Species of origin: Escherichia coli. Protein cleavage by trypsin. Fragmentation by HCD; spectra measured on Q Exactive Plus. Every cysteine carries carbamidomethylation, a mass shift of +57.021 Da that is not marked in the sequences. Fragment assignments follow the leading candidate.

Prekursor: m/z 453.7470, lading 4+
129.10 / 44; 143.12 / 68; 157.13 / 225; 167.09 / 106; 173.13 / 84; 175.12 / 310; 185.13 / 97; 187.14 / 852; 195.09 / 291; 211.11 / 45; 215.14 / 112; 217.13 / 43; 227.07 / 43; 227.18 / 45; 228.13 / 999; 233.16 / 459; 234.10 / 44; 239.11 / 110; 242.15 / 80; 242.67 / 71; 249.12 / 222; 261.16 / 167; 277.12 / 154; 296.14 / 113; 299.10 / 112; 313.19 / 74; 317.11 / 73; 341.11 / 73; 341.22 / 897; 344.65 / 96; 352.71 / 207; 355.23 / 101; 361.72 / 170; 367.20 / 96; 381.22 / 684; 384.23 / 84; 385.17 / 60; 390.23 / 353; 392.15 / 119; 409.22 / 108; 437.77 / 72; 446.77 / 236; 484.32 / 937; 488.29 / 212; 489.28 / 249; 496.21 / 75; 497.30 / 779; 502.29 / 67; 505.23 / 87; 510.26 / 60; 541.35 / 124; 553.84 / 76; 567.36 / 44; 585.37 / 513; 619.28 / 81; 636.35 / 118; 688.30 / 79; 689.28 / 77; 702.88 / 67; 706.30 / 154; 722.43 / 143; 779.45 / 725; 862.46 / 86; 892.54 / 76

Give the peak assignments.
| m/z | ion |
|---|---|
| 175.12 | y1 +R |
| 484.32 | y4 +PLV |
| 242.67 | y4++ |
| 585.37 | y5 +T |
| 722.43 | y6 +H |
| 361.72 | y6++ |
| 779.45 | y7 +G |
| 390.23 | y7++ |
| 892.54 | y8 +I |
| 446.77 | y8++ |
| 497.30 | y9++ +T |
| 553.84 | y10++ +L |
| 261.16 | b2 +IF |
| 505.23 | b4 +ED |
| 619.28 | b5 +N |
| 706.30 | b6 +S |
| 567.36 | y5-H2O |
| 352.71 | y6-H2O++ |
| 381.22 | y7-H2O++ |
| 437.77 | y8-H2O++ |
| 488.29 | y9-H2O++ |
| 702.88 | y13-H2O++ |
| 688.30 | b6-H2O |
| 689.28 | b6-NH3 |
| 233.16 | a2 |
| 167.09 | int. GH-CO |
| 187.14 | int. LT-CO |
| 195.09 | int. GH |
| 215.14 | int. LT |
| 239.11 | int. HT |
| 249.12 | int. FE-CO |
| 277.12 | int. FE |
| 296.14 | int. GHT |
| 299.10 | int. DNS-H2O |
| 317.11 | int. DNS |
| 392.15 | int. FED |
| 409.22 | int. TIGH |

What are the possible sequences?
IFEDNSLTIGHTPLVR [99%]
Likely also present: ALQAIAGPFSQVR (3+, m/z 453.26): b2 185.13, b3 313.19, b4 384.23, y4 489.28, y5 636.35